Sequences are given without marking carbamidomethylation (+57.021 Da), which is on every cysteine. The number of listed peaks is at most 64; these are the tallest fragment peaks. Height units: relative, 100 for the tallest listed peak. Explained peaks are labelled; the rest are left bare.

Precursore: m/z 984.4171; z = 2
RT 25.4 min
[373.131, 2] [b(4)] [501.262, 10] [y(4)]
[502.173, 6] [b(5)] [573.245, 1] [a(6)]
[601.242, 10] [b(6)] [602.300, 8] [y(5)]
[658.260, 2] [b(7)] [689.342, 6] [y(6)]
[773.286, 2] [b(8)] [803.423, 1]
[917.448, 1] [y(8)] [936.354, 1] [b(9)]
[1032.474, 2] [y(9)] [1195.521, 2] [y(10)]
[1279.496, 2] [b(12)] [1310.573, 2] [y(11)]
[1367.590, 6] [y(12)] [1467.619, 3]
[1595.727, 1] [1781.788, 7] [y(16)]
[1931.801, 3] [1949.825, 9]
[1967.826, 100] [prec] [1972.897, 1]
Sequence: DAGEEVGDYDDLSTPQEK
Confidence: 99%
Modified residues: none | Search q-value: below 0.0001 | Measured neutral mass: 1966.820 Da | Residues the ladder does not order: D1-A2, G3-E4, D11-L12, P15-K18

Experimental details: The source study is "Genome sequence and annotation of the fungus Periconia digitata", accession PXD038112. This one is from Periconia digitata. The sample: strain: Y3 (CNCM I-4278); material: mycelium. Digestion enzyme: trypsin. Instrument = timsTOF Pro.